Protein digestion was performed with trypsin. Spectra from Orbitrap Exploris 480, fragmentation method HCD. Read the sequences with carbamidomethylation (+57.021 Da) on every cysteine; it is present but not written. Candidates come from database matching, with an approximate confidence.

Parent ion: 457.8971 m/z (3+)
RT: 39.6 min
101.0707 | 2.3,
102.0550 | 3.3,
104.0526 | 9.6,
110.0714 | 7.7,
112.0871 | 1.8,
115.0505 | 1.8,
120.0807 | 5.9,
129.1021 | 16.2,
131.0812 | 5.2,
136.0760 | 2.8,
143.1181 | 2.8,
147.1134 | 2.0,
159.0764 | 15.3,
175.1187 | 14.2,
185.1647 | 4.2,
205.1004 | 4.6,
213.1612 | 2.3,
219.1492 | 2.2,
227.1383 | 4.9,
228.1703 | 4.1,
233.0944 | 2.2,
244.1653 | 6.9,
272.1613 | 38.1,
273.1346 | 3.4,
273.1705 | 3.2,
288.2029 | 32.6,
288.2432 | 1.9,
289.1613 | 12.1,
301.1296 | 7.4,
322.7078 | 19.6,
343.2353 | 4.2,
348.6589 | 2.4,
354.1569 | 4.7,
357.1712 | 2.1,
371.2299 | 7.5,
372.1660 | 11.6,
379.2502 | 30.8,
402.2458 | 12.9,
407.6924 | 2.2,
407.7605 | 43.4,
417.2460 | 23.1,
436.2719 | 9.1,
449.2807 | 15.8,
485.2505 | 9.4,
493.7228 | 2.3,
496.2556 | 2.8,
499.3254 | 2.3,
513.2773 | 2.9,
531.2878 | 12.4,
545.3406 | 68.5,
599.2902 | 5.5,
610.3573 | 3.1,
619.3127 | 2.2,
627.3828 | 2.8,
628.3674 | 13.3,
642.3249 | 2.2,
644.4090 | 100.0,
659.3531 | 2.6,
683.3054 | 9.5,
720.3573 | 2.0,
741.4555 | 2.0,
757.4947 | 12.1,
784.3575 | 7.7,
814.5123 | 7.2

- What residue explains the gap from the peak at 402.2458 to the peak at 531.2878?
  Delta = 129.0420; match: glutamate (E) (residue mass 129.0426).

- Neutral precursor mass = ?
  1370.669 Da, from (m/z − 1.00728) × 3.

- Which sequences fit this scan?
  HYALNNQEINR [99%]

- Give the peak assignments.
  175.1187 → y1
402.2458 → y3
531.2878 → y4
289.1613 → y2
372.1660 → b3
485.2505 → b4
110.0714 → H immonium
301.1296 → b2
599.2902 → b5
354.1569 → b3-H2O
273.1346 → a2
102.0550 → E immonium
513.2773 → y4-H2O
136.0760 → Y immonium
348.6589 → b6-NH3²⁺
101.0707 → Q immonium
642.3249 → y5-NH3
357.1712 → b6²⁺
112.0871 → R-NH3 immonium
Probably mixed in: TGIVKELR/2 at m/z 458.29, with b2 159.0764, b3 272.1613, y2 288.2029, b4 371.2299, y3 417.2460, b5 499.3254, y4 545.3406, b6 628.3674, y5 644.4090, y6 757.4947, y7 814.5123